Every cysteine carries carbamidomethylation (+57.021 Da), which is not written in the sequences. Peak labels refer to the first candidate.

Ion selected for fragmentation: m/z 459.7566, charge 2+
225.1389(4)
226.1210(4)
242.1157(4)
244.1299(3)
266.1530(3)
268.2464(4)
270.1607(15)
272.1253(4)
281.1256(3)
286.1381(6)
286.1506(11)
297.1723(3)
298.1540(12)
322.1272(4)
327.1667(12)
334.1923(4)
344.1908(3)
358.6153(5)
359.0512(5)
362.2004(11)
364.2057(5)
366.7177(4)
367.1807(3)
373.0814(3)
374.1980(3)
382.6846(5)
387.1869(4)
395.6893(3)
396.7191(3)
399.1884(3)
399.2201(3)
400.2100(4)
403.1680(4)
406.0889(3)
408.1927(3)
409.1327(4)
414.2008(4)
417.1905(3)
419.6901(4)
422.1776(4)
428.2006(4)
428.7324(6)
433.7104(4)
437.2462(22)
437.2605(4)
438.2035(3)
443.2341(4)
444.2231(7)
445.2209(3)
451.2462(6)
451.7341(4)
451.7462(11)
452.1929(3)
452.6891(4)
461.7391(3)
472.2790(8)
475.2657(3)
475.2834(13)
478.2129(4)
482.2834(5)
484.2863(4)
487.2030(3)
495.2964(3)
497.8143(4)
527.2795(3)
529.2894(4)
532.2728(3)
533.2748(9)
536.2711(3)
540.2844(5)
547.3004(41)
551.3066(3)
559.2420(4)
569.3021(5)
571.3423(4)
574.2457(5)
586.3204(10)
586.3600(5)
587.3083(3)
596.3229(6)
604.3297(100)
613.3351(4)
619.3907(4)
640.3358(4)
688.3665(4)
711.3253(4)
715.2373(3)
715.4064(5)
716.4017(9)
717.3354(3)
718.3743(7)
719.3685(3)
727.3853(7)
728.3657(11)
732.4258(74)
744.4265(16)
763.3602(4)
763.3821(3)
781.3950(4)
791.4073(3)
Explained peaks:
mz,ion
362.2004,y3 +TNK
475.2834,y4 +L
604.3297,y5 +E
732.4258,y6 +K
366.7177,y6++
444.2231,b3 +WKE
244.1299,y2-NH3
344.1908,y3-H2O
586.3204,y5-H2O
587.3083,y5-NH3
715.4064,y6-NH3
297.1723,b2-H2O
298.1540,b2-NH3
540.2844,b4-NH3
640.3358,b5-H2O
451.2462,parent-NH3++
472.2790,int(KELT)
Suggested sequence: WKELTNK - moderate, 80%

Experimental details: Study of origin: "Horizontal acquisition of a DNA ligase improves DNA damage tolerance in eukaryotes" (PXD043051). Organism(s): Adineta vaga. Recorded for this sample: material: whole animal soluble protein extract. Cleaved with trypsin. Spectra were acquired on timsTOF Pro.